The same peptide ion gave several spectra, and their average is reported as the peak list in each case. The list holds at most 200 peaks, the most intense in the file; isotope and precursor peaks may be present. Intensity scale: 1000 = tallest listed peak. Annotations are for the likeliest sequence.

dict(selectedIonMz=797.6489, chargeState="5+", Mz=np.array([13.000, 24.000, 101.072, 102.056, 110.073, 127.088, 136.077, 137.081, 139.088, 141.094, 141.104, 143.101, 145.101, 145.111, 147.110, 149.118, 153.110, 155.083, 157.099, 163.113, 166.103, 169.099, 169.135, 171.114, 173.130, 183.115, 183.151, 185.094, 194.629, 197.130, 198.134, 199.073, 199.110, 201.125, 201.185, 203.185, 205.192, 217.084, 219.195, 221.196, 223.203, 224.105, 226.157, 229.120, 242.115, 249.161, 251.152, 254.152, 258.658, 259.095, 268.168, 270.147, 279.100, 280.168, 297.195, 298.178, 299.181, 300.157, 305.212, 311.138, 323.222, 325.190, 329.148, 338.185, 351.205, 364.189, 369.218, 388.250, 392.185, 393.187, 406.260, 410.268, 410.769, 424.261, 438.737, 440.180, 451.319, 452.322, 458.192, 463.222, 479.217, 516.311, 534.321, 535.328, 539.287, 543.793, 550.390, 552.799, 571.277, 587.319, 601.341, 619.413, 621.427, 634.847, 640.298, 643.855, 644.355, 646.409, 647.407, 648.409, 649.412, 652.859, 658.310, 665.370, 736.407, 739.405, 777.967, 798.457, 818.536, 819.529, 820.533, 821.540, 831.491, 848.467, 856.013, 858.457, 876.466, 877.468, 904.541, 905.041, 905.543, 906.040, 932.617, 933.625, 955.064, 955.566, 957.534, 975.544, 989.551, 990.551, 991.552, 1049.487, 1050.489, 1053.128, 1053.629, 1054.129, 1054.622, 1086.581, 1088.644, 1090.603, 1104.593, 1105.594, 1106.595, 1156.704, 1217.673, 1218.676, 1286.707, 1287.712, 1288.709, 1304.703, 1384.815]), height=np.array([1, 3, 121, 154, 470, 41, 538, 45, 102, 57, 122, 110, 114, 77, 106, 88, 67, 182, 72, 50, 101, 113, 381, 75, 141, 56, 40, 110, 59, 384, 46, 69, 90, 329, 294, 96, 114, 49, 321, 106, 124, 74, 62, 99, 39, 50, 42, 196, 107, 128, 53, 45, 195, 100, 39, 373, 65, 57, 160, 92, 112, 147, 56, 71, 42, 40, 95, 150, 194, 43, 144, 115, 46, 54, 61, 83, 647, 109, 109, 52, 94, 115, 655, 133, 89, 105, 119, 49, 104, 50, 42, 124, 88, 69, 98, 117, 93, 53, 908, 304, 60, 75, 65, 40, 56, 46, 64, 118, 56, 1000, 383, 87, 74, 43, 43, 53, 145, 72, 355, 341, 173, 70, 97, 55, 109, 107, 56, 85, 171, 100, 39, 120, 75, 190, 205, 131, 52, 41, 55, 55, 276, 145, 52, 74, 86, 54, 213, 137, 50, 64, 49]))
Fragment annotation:
  101.07 Imm-Q
  102.06 Imm-E
  110.07 Imm-H
  127.09 int(PG-CO)
  136.08 Imm-Y
  137.08 Imm-Y M+1
  141.10 int(AP-CO)
  155.08 int(PG)
  157.10 int(GV)
  169.10 int(AP)
  169.14 int(PV-CO)
  171.11 int(VA)
  173.13 int(LS-CO)
  183.12 int(LS-H2O)
  185.09 int(PS)
  197.13 int(PV)
  198.13 int(PV) M+1
  199.07 int(SE-H2O)
  199.11 int(TP)
  201.13 int(LS)
  217.08 int(SE)
  224.11 int(PSG-H2O)
  229.12 int(DI)
  242.12 int(PSG)
  251.15 int(HI)
  254.15 int(PGV)
  268.17 int(APV)
  270.15 int(PTA)
  279.10 int(YD)
  280.17 int(LPS-H2O)
  298.18 int(LPS)
  299.18 int(LPS) M+1
  300.16 int(DIA)
  305.21 whole tag
  325.19 int(PGVA)
  329.15 int(PSGS)
  338.19 int(LSH)
  364.19 int(SLY)
  369.22 int(APVT)
  392.19 int(LYD)
  393.19 int(LYD) M+1
  406.26 b1
  410.27 y5²⁺
  410.77 y5²⁺ M+1
  424.26 int(PGVAV)
  451.32 y1
  452.32 y1 M+1
  458.19 int(PSGSE)
  463.22 int(YDIA)
  479.22 int(SLYD)
  516.31 b2-H2O
  534.32 b2
  535.33 b2 M+1
  539.29 int(PGVAVD)
  550.39 y2
  571.28 int(PSGSEL)
  619.41 a3
  621.43 y3
  647.41 b3
  648.41 b3 M+1
  649.41 b3 M+2
  777.97 y12²⁺
  819.53 y5
  820.53 y5 M+1
  821.54 y5 M+2
  831.49 b5
  856.01 y14²⁺
  904.54 y15²⁺
  905.04 y15²⁺ M+1
  905.54 y15²⁺ M+2
  906.04 y15²⁺ M+3
  932.62 y6
  933.63 y6 M+1
  955.06 y16²⁺
  955.57 y16²⁺ M+1
  957.53 b7-H2O
  975.54 b7
  1053.13 y18²⁺
  1053.63 y18²⁺ M+1
  1054.13 y18²⁺ M+2
  1054.62 y18²⁺ M+3
  1086.58 b8-H2O
  1088.64 y19²⁺
  1104.59 b8
  1105.59 b8 M+1
  1106.60 b8 M+2
  1156.70 y8
  1217.67 b9
  1218.68 b9 M+1
  1286.71 b10-H2O
  1287.71 b10-H2O M+1
  1288.71 b10-H2O M+2
  1304.70 b10
  1384.82 y10
Possible peptides:
  [iTRAQ8plex]-TQLPSGSELSLYDIAPVTPGVAVDLSHIPTAVK[iTRAQ8plex] (confidence 0.99)
Elemental formula: C166[13C]14H295N43[15N]2O55
Bonds covered: 21 of 32
Protein match: Malate dehydrogenase (mdh, P61889)
Stretches of unproven order: P4-S5, G6-S7, L11-I14, P16-V17, G20-V21, A22-V23, D24-L25, S26-H27, P29-T30

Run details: This sample is of Escherichia coli origin. Peptides were fragmented with HCD.